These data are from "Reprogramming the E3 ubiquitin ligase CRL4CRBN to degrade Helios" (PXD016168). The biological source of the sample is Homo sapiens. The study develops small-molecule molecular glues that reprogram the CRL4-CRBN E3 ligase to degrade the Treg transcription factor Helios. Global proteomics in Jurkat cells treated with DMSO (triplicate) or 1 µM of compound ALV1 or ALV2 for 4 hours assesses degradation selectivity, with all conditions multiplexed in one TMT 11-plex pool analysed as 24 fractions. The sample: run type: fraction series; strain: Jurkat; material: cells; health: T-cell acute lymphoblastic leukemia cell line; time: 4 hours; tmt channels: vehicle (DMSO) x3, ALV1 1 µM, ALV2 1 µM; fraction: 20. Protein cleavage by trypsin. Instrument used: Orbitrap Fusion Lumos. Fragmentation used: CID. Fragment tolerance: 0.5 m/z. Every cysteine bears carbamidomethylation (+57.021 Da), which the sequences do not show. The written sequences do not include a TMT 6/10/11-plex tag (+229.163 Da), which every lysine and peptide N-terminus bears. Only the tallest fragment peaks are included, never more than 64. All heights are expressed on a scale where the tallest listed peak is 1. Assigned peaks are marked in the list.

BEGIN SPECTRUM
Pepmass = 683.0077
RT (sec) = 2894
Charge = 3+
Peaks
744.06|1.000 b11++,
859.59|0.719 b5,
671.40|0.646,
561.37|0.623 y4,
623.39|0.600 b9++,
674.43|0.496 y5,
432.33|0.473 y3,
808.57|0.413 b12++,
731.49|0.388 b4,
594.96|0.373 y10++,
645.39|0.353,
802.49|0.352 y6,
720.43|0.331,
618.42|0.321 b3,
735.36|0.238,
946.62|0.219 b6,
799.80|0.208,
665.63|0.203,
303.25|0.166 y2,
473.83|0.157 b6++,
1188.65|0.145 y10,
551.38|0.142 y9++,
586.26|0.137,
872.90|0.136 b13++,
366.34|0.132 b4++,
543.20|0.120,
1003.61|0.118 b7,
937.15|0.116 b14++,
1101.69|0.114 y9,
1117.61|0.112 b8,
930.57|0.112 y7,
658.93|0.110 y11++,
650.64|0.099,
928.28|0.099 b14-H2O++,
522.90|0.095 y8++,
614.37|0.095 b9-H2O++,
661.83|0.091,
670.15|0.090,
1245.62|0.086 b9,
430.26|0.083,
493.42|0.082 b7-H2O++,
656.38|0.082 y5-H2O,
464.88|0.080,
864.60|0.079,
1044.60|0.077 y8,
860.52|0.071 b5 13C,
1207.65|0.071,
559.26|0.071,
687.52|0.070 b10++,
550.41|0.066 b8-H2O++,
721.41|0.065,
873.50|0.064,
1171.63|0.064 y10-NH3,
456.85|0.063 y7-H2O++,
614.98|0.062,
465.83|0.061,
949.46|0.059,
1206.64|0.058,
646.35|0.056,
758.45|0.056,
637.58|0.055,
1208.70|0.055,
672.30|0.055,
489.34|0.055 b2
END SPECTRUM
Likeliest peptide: VCELQSGNQQLEEQR
Est. probability: 99%
Modified residues: only the fixed ones | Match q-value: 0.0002 | Precursor neutral mass: 2046.001 Da